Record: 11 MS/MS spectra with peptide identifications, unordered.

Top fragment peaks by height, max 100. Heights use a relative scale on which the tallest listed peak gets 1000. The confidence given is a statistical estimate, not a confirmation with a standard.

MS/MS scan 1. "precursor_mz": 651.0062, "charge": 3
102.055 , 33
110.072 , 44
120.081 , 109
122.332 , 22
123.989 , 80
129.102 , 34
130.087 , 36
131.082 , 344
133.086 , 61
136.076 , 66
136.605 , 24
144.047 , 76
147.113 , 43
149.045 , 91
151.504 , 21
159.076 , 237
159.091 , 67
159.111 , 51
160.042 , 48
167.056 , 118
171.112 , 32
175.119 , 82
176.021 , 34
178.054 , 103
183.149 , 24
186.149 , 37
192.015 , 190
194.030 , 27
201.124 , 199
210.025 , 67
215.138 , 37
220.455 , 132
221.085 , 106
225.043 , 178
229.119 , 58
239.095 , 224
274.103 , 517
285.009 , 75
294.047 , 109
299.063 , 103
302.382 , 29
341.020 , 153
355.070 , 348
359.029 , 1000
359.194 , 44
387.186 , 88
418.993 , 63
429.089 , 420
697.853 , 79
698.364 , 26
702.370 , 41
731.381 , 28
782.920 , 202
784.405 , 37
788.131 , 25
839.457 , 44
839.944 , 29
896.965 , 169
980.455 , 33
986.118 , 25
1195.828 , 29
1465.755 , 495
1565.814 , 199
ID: SADLVALNAVEEGGFFRR (strong)
Backbone bonds with an ion: 6 of 17
Interpreted peaks:
| m/z | ion |
|---|---|
| 102.055 | immonium E |
| 120.081 | immonium F |
| 131.082 | a2 |
| 159.076 | b2 |
| 175.119 | y1 |
| 274.103 | b3 |
| 359.194 | a4 |
| 387.186 | b4 |
| 697.853 | y12^2+ |
| 782.920 | y14^2+ |
| 839.457 | y15^2+ |
| 896.965 | y16^2+ |
| 980.455 | y8-17 |
| 1465.755 | y13 |

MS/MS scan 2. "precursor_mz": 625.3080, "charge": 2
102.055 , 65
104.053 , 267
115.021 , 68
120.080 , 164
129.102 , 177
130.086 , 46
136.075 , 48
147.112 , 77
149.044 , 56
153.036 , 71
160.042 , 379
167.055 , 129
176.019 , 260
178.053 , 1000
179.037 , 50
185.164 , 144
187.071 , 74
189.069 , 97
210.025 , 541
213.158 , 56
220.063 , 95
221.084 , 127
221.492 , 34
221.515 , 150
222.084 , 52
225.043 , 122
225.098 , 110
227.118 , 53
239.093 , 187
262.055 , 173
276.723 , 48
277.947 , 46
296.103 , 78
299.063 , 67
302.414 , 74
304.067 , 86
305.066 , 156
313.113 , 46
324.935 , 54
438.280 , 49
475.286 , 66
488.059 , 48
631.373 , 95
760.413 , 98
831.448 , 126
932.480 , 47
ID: MGETAEGVNTLK (strong)
Backbone bonds with an ion: 6 of 11
Interpreted peaks:
| m/z | ion |
|---|---|
| 102.055 | immonium E |
| 104.053 | immonium M |
| 129.102 | y1-18 |
| 130.086 | y1-17 |
| 147.112 | y1 |
| 189.069 | b2 |
| 475.286 | y4 |
| 631.373 | y6 |
| 760.413 | y7 |
| 831.448 | y8 |

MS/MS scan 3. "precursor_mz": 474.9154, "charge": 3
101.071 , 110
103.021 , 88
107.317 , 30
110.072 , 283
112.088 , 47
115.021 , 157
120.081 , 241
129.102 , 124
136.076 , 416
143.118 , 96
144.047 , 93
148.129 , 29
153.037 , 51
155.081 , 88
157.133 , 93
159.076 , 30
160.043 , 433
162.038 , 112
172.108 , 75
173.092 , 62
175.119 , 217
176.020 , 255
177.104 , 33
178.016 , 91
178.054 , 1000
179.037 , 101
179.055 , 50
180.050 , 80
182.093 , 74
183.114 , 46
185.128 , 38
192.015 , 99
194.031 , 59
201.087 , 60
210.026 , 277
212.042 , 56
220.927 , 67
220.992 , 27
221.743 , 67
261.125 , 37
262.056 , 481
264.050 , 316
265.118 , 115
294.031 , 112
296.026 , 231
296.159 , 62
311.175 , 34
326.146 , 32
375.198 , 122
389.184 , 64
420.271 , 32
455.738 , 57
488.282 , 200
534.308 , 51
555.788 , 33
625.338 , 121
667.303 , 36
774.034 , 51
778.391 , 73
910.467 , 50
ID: QALAEGDLHLAER (very strong)
Backbone bonds with an ion: 6 of 12
Interpreted peaks:
| m/z | ion |
|---|---|
| 101.071 | a1 |
| 110.072 | immonium H |
| 112.088 | immonium R-17 |
| 172.108 | a2 |
| 175.119 | y1 |
| 182.093 | b2-18 |
| 296.159 | b3-17 |
| 375.198 | y3 |
| 455.738 | y8^2+ |
| 488.282 | y4 |
| 555.788 | y10^2+ |
| 625.338 | y5 |
| 667.303 | b7-18 |
| 910.467 | y8 |

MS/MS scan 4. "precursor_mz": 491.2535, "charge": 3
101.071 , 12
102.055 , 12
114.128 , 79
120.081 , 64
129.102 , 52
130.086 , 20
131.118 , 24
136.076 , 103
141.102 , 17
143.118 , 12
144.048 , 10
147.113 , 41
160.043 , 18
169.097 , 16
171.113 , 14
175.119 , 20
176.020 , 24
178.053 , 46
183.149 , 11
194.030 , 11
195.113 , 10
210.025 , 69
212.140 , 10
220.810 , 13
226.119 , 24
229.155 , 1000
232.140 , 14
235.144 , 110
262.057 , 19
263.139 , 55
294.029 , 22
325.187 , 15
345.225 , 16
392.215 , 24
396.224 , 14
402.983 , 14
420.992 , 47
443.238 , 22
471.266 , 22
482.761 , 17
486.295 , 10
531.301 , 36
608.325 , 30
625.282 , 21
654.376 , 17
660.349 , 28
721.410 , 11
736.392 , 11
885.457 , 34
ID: LC[Carbamidomethyl]YAGSVLHAQPR (strong)
Backbone bonds with an ion: 4 of 12
Interpreted peaks:
| m/z | ion |
|---|---|
| 101.071 | immonium Q |
| 136.076 | immonium Y |
| 175.119 | y1 |
| 471.266 | y4 |
| 608.325 | y5 |
| 721.410 | y6 |

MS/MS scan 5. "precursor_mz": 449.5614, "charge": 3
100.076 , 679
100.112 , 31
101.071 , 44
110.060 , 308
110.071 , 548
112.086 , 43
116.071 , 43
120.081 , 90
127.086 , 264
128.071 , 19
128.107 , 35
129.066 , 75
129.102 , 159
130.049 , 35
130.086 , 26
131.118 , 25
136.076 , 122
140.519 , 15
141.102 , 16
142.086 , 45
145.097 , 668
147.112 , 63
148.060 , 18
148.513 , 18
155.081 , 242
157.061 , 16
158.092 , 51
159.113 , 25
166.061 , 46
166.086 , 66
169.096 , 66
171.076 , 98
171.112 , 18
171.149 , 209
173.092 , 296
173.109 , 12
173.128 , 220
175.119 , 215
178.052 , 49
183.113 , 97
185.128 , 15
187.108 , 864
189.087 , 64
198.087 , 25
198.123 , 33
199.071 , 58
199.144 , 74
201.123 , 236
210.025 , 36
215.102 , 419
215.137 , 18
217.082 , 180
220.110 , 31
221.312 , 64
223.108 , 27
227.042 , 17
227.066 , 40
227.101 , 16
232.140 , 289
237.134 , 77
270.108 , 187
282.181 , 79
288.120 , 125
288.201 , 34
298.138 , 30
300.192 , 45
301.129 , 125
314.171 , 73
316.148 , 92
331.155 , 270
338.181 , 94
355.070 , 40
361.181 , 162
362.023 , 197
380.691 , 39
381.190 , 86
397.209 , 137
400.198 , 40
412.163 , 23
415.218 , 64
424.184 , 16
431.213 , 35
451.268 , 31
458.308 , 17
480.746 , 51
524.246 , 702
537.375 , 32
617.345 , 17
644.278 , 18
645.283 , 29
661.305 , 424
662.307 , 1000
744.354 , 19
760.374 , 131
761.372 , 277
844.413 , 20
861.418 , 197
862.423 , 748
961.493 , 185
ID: ATDVVTVHYEGR (very strong)
Backbone bonds with an ion: 10 of 11
Interpreted peaks:
| m/z | ion |
|---|---|
| 110.071 | immonium H |
| 112.086 | immonium R-17 |
| 136.076 | immonium Y |
| 145.097 | a2 |
| 155.081 | b2-18 |
| 158.092 | y1-17 |
| 173.092 | b2 |
| 175.119 | y1 |
| 232.140 | y2 |
| 270.108 | b3-18 |
| 282.181 | internal VVT-18 |
| 288.120 | b3 |
| 298.138 | internal TDV-18 |
| 300.192 | internal VVT |
| 314.171 | internal DVV |
| 316.148 | internal TDV |
| 331.155 | y5^2+ |
| 338.181 | internal TVH |
| 361.181 | y3 |
| 380.691 | y6^2+ |
| 400.198 | internal VHY |
| 415.218 | internal TDVV |
| 431.213 | y7^2+ |
| 480.746 | y8^2+ |
| 524.246 | y4 |
| 644.278 | y5-17 |
| 661.305 | y5 |
| 760.374 | y6 |
| 861.418 | y7 |

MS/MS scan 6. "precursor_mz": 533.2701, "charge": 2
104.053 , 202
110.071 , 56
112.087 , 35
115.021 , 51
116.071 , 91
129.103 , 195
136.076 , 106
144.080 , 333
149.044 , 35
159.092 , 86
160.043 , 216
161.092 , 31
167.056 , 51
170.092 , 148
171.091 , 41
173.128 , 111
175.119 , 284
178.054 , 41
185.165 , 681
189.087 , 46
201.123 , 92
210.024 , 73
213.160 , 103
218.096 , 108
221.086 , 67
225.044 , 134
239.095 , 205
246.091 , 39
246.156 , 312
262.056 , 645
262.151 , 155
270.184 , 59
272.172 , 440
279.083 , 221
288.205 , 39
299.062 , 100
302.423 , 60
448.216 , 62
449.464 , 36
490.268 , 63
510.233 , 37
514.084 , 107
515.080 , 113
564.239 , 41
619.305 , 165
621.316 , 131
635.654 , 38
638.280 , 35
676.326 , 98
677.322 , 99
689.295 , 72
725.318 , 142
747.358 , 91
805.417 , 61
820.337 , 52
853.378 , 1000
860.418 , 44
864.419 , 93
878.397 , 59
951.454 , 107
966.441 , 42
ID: VIGASNYDAR (very strong)
Backbone bonds with an ion: 6 of 9
Interpreted peaks:
| m/z | ion |
|---|---|
| 112.087 | immonium R-17 |
| 136.076 | immonium Y |
| 175.119 | y1 |
| 185.165 | a2 |
| 213.160 | b2 |
| 246.156 | y2 |
| 270.184 | b3 |
| 638.280 | y5 |
| 725.318 | y6 |
| 853.378 | y8 |

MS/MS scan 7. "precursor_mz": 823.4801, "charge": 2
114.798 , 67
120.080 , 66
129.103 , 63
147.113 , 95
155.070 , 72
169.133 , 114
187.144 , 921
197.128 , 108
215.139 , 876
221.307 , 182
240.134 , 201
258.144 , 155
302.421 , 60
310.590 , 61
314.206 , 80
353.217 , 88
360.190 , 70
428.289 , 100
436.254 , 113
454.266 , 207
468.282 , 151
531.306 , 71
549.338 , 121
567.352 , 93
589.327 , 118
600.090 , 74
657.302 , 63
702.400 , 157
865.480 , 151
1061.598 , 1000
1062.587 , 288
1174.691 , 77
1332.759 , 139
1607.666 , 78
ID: TLVGTLPVYLNALSGK (strong)
Backbone bonds with an ion: 7 of 15
Interpreted peaks:
| m/z | ion |
|---|---|
| 129.103 | y1-18 |
| 147.113 | y1 |
| 187.144 | a2 |
| 197.128 | b2-18 |
| 215.139 | b2 |
| 240.134 | internal VGT-18 |
| 258.144 | internal VGT |
| 314.206 | b3 |
| 353.217 | b4-18 |
| 360.190 | internal PVY |
| 454.266 | b5-18 |
| 531.306 | y10^2+ |
| 567.352 | b6-18 |
| 589.327 | y6 |
| 865.480 | y8 |
| 1061.598 | y10 |
| 1174.691 | y11 |
| 1332.759 | y13 |

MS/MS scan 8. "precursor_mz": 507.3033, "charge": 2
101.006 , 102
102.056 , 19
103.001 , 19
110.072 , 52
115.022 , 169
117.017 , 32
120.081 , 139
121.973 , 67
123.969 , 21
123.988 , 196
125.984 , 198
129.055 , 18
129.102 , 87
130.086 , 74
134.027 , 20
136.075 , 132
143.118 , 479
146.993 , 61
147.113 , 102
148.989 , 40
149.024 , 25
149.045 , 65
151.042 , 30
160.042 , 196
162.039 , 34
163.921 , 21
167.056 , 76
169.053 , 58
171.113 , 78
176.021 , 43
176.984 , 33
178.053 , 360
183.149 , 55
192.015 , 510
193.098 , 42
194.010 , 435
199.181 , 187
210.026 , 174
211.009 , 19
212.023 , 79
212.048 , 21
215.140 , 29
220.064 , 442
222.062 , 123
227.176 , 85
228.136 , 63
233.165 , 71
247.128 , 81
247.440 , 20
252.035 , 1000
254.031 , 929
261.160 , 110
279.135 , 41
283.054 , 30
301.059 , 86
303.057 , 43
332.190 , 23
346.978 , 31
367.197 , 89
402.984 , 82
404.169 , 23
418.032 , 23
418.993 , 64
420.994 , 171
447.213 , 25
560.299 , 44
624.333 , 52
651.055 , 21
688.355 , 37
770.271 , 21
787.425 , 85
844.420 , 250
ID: LIVQIDNAK (strong)
Backbone bonds with an ion: 6 of 8
Interpreted peaks:
| m/z | ion |
|---|---|
| 129.102 | y1-18 |
| 130.086 | y1-17 |
| 147.113 | y1 |
| 199.181 | a2 |
| 227.176 | b2 |
| 332.190 | y3 |
| 447.213 | y4 |
| 560.299 | y5 |
| 688.355 | y6 |
| 787.425 | y7 |

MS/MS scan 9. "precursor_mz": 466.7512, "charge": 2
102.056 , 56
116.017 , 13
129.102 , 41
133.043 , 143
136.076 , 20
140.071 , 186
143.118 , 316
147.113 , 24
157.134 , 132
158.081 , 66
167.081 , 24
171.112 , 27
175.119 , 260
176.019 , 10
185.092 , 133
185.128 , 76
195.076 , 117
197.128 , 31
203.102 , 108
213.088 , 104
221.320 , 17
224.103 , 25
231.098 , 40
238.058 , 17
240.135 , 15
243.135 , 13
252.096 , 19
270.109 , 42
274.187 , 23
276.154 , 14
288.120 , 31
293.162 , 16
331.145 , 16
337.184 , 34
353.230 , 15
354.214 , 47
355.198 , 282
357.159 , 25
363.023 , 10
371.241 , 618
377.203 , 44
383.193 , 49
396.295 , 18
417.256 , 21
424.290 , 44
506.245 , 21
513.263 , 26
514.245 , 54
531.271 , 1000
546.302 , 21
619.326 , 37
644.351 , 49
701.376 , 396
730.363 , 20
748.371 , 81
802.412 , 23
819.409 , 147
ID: IAELETEK (strong)
Backbone bonds with an ion: 7 of 7; Species: Homo sapiens
Interpreted peaks:
| m/z | ion |
|---|---|
| 102.056 | immonium E |
| 129.102 | y1-18 |
| 147.113 | y1 |
| 157.134 | a2 |
| 185.128 | b2 |
| 276.154 | y2 |
| 377.203 | y3 |
| 506.245 | y4 |
| 619.326 | y5 |
| 730.363 | y6-18 |
| 748.371 | y6 |
| 819.409 | y7 |

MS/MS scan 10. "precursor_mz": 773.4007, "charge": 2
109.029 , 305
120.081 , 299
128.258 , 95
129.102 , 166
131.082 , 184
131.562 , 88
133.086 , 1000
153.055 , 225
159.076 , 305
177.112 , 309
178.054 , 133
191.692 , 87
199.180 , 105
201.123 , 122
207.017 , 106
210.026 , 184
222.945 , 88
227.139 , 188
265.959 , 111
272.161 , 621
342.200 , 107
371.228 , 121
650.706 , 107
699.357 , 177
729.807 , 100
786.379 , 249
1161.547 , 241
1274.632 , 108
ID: SALIDFLSFGSFNK (strong)
Backbone bonds with an ion: 5 of 13
Interpreted peaks:
| m/z | ion |
|---|---|
| 120.081 | immonium F |
| 129.102 | y1-18 |
| 131.082 | a2 |
| 159.076 | b2 |
| 272.161 | b3 |
| 342.200 | internal LID |
| 699.357 | y6 |
| 786.379 | y7 |
| 1161.547 | y10 |
| 1274.632 | y11 |

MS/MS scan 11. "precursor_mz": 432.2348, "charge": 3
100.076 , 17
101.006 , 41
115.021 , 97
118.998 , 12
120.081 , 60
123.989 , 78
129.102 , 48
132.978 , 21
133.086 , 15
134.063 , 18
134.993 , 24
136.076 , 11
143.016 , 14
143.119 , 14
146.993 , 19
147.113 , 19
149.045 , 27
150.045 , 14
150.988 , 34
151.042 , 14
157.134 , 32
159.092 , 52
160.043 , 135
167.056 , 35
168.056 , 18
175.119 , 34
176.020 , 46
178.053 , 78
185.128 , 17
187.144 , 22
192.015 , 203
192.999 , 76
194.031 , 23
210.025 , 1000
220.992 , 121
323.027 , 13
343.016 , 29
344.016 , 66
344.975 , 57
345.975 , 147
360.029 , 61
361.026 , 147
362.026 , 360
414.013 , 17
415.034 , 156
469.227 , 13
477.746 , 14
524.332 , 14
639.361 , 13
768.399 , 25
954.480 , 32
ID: IAGVWEDHVLR (strong)
Backbone bonds with an ion: 6 of 10
Interpreted peaks:
| m/z | ion |
|---|---|
| 157.134 | a2 |
| 159.092 | immonium W |
| 175.119 | y1 |
| 185.128 | b2 |
| 469.227 | y7-17^2+ |
| 477.746 | y7^2+ |
| 524.332 | y4 |
| 639.361 | y5 |
| 768.399 | y6 |
| 954.480 | y7 |

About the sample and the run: The peptides come from proteins digested with trypsin. These spectra were measured on Orbitrap Fusion. Charge deconvolution was applied to those fragments whose charge was readable.